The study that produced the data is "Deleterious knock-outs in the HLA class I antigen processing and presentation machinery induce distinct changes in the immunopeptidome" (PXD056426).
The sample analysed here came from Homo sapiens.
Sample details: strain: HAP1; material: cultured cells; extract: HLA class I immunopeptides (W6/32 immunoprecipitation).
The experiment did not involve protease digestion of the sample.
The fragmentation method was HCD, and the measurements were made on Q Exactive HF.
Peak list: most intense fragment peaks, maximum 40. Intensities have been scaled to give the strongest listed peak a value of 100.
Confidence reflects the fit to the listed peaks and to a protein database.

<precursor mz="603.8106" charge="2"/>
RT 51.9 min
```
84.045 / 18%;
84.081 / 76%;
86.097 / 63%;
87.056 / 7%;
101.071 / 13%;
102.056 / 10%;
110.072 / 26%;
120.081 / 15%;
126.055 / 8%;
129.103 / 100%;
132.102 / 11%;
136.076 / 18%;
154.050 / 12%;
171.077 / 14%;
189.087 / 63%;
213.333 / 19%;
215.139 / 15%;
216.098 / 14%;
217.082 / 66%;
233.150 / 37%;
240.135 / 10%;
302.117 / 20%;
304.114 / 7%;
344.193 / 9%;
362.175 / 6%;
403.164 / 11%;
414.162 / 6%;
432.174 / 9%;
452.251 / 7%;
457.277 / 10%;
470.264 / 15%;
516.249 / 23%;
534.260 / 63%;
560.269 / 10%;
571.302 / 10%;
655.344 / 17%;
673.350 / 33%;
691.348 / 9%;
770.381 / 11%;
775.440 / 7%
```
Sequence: SESQKIPGM[Oxidation]TL
Estimated confidence: near certain
Runners-up: -
Mods: oxidation on M9
Intensity explained: 71%
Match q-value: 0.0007
Protein match: Mitotic checkpoint serine/threonine-protein kinase BUB1 beta (BUB1B, O60566)
Residues: 484-494
Taxon: Homo sapiens
Observed mass: 1205.607 Da
Residues whose order the peaks leave open: S1-E2, P7-M9
Fragment assignments: 132.102 (y1) | 233.150 (y2) | 534.260 (y5) | 775.440 (y7) | 452.251 (y8++) | 217.082 (b2) | 304.114 (b3) | 432.174 (b4) | 560.269 (b5) | 673.350 (b6) | 215.139 (y2-H2O) | 362.175 (y3-H2O) | 470.264 (y5-CH4SO) | 516.249 (y5-H2O) | 414.162 (b4-H2O) | 655.344 (b6-H2O) | 189.087 (a2) | 216.098 (internal SQ) | 302.117 (internal PGM[Oxidation]) | 344.193 (internal SQK) | 403.164 (internal PGM[Oxidation]T) | 457.277 (internal SQKI) | 84.045 (imm E-H2O) | 84.081 (imm K-NH3) | 86.097 (imm L/I) | 101.071 (imm Q) | 102.056 (imm E)